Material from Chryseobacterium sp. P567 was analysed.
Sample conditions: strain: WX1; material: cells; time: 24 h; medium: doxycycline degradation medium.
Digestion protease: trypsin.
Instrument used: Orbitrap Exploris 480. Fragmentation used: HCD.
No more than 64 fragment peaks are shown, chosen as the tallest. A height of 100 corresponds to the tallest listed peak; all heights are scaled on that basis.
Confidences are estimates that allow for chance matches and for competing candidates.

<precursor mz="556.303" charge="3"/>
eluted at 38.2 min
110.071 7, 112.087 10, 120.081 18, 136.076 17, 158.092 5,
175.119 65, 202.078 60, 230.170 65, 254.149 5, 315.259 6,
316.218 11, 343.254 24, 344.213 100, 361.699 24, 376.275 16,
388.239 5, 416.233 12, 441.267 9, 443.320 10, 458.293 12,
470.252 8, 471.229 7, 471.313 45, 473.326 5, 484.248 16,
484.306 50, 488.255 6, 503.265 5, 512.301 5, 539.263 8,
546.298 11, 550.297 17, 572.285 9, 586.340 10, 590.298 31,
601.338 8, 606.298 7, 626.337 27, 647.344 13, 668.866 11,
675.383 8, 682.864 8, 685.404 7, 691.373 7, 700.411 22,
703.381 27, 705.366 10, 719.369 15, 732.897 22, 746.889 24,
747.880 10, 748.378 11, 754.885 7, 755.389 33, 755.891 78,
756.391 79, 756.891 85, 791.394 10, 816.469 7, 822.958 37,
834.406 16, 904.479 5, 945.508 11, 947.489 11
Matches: {"[TMT6plex]-GESSILEVLNAQR with a sodium ion in place of a proton (+21.982 Da) (unlocalised)": "90%"}
Assigned peaks:
| m/z | ion |
|---|---|
| 112.087 | immonium R-NH3 |
| 158.092 | y(1)-NH3 |
| 175.119 | y(1) |
| 230.170 | tag ion |
| 388.239 | a(2) |
| 416.233 | b(2) |
| 471.229 | y(4)-NH3 |
| 488.255 | y(4) |
| 503.265 | b(3) |
| 550.297 | prec-H2O+++ |
| 572.285 | b(4)-H2O |
| 590.298 | b(4) |
| 601.338 | y(5) |
| 626.337 | y(11)++ |
| 675.383 | a(5) |
| 700.411 | y(6) |
| 703.381 | b(5) |
| 816.469 | b(6) |
| 834.406 | y(7)-NH3 |
| 947.489 | y(8)-NH3 |